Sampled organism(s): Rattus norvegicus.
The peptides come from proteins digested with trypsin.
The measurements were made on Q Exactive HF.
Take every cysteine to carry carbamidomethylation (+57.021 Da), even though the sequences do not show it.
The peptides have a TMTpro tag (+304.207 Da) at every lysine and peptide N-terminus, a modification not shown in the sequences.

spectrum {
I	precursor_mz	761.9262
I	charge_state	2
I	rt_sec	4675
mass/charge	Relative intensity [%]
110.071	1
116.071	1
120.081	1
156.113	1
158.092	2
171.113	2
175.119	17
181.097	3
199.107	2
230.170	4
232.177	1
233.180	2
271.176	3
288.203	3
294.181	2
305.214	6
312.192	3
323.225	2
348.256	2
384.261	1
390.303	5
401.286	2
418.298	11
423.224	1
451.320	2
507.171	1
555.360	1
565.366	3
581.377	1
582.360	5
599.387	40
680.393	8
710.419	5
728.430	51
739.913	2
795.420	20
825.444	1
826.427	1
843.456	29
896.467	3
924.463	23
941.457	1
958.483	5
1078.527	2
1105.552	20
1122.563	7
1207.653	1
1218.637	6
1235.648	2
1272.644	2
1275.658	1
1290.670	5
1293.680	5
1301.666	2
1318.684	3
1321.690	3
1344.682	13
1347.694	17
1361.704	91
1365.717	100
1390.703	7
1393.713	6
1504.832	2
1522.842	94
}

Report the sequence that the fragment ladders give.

From precursor m/z 761.9262 and charge 2+, the neutral mass comes to 1521.838 Da.

y ladder (C-terminus first), start = water + proton (19.018):
y1 175.119: +156.101 = R
y2 288.203: +113.084 = L/I
y3 401.286: +113.083 = L/I
y5 599.387: +198.101 = a gap (could be P + T, in either order)
y6 728.430: +129.043 = E
y7 843.456: +115.026 = D
y8 958.483: +115.027 = D
y9 1105.552: +147.069 = F
From the end of the y ladder to the whole peptide (MH+): 417.29 = L/I with the terminal +304.21

b ions read from the N-terminal end; the starting point is a proton (1.007):
b1 418.298: +417.291 = L/I with the terminal +304.21
b2 565.366: +147.068 = F
b3 680.393: +115.027 = D
b4 795.420: +115.027 = D
b5 924.463: +129.043 = E
b7 1122.563: +198.100 = a gap (could be P + T, in either order)
b8 1235.648: +113.085 = L/I
Last b ion to whole peptide (MH+, less water): 269.19 = a gap (could be L/I + R, in either order)

Partial sequence: LFDDE<gap 198.100>LLR. I and L are not distinguished.

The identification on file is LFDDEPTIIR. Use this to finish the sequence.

- PT: calculated 198.100, observed 198.100
The whole peptide comes to 1521.836 Da, against 1521.838 measured.

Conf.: 99%
Fragment ions: immonium F (120.081), y1-NH3 (158.092), int. PT-CO (171.113), y1 (175.119), int. PT-H2O (181.097), int. PT (199.107), y2-NH3 (271.176), y2 (288.203), int. PTI-H2O (294.181), cleaved tag (305.214), int. PTI (312.192), y3-NH3 (384.261), a1 (390.303), y3 (401.286), b1 (418.298), int. FDDE (507.171), b2 (565.366), y5-H2O (581.377), y5-NH3 (582.360), y5 (599.387), b3 (680.393), y6-H2O (710.419), y6 (728.430), b4 (795.420), y7-H2O (825.444), y7-NH3 (826.427), y7 (843.456), a5 (896.467), b5 (924.463), y8-NH3 (941.457), y8 (958.483), y9 (1105.552), b7 (1122.563), a8 (1207.653), b8 (1235.648), parent (1522.842)